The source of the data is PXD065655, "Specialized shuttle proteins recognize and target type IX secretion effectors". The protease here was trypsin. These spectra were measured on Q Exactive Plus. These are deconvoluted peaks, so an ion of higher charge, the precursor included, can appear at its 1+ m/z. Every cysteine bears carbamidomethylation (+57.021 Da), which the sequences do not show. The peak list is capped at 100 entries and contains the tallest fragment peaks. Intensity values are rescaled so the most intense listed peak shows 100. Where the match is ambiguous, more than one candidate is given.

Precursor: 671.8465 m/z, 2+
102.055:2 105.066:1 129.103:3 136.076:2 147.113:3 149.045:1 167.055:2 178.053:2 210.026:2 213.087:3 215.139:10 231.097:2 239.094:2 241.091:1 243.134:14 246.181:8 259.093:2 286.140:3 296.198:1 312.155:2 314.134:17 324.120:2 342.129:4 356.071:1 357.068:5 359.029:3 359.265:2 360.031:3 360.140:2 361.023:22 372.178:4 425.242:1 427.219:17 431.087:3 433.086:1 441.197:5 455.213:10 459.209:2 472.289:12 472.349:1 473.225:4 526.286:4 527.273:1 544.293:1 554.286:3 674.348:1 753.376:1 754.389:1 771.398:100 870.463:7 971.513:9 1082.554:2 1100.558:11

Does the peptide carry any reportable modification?
Negative.

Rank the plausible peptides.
{"IEETVPSDSPLR": 0.99}

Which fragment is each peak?
imm. E (102.06) | internal-ET-H2O (213.09) | a2 (215.14) | internal-ET (231.10) | b2 (243.13) | internal-EE (259.09) | internal-EET-H2O (342.13) | internal-EET (360.14) | b3 (372.18) | y8-NH3++ (427.22) | b4-H2O (455.21) | internal-EETV (459.21) | y4 (472.29) | b4 (473.23) | b5-H2O (554.29) | y6 (674.35) | y7 (771.40) | y8 (870.46) | y9 (971.51) | y10-H2O (1082.55) | y10 (1100.56)

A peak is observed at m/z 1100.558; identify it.
Assignment for m/z 1100.558: y10, i.e. the last 10 residues (ETVPSDSPLR), charge 1+.

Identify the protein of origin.
Scramblase (SAMN05444388_102618, A0A1M5JN72), residues 168 to 179.

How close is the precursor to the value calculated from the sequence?
The error is +0.6 ppm relative to the theoretical m/z of 671.8461.